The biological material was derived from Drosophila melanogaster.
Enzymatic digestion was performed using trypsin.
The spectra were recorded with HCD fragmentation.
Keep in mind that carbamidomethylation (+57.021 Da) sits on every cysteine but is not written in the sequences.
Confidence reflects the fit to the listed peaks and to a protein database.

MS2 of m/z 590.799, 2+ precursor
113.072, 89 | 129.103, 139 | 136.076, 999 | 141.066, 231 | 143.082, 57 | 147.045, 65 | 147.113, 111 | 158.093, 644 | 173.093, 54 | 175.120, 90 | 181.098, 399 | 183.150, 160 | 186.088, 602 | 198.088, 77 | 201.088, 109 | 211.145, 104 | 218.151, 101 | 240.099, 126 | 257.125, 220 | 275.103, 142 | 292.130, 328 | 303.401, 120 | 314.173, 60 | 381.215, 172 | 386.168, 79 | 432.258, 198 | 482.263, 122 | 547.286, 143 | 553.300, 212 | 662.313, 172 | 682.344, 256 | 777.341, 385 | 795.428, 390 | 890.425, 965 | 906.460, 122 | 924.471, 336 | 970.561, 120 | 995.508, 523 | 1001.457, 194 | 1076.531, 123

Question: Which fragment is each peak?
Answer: y(1) +K at 147.11; y(2) +A at 218.15; y(3) +Y at 381.22; y(4) +T at 482.26; y(5) +A at 553.30; y(6) +E at 682.34; y(7) +L at 795.43; y(8) +E at 924.47; y(9) +A at 995.51; b(2) +NA at 186.09; b(3) +A at 257.13; b(4) +E at 386.17; y(1)-H2O at 129.10; y(8)-H2O at 906.46; b(3)-NH3 at 240.10; a(2) at 158.09; int AA at 143.08; int AT at 173.09; int AE at 201.09; int AEL at 314.17; immonium Y at 136.08

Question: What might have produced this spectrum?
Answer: NAAELEATYAK 99%
Looks chimeric with: YQLDDDASVR (2+), giving y(1) at 175.12; b(2) at 292.13; y(4) at 432.26; y(5) at 547.29; y(6) at 662.31; y(7) at 777.34; y(8) at 890.43